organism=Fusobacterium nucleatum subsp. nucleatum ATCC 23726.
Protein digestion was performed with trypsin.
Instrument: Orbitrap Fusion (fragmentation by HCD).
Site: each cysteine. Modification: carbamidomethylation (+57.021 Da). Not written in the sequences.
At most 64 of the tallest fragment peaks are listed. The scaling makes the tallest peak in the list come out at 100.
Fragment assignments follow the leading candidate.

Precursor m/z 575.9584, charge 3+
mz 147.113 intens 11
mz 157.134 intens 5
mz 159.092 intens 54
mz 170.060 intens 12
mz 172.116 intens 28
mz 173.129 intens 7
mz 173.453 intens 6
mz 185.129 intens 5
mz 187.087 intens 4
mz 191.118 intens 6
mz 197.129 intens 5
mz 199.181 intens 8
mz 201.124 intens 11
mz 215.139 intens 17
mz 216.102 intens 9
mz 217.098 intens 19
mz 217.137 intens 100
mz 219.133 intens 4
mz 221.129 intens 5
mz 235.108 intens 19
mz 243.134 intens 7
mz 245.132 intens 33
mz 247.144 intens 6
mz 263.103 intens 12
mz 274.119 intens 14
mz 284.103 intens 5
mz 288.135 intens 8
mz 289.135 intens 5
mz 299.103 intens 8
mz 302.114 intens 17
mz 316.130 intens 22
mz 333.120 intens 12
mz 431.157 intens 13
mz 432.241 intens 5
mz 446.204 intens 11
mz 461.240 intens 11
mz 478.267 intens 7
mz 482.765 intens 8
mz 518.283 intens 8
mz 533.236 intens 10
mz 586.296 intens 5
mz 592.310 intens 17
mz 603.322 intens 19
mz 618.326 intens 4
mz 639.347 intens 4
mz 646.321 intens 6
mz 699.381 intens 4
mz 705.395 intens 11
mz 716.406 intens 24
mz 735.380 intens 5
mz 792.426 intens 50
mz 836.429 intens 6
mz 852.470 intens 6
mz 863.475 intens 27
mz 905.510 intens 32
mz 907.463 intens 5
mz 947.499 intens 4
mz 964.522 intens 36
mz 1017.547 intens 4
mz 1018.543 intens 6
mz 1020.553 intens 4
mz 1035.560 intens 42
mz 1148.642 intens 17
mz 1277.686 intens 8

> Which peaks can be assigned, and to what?
y1 +K (147.113); y5 (603.322); y6 +I (716.406); y7 +F (863.475); y7^2 (432.241); y8 +T (964.522); y8^2 (482.765); y9 +A (1035.560); y9^2 (518.283); y10 +I (1148.642); y11 +E (1277.686); y11^2 (639.347); b2 +FD (263.103); y5-NH3 (586.296); y6-NH3 (699.381); y8-NH3 (947.499); y9-H2O (1017.547); a2 (235.108); internal-DWE (431.157); immonium W (159.092); y9-H2O+i (1018.543)

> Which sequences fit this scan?
#1 FDWEIATFINRGEK: confident, 99%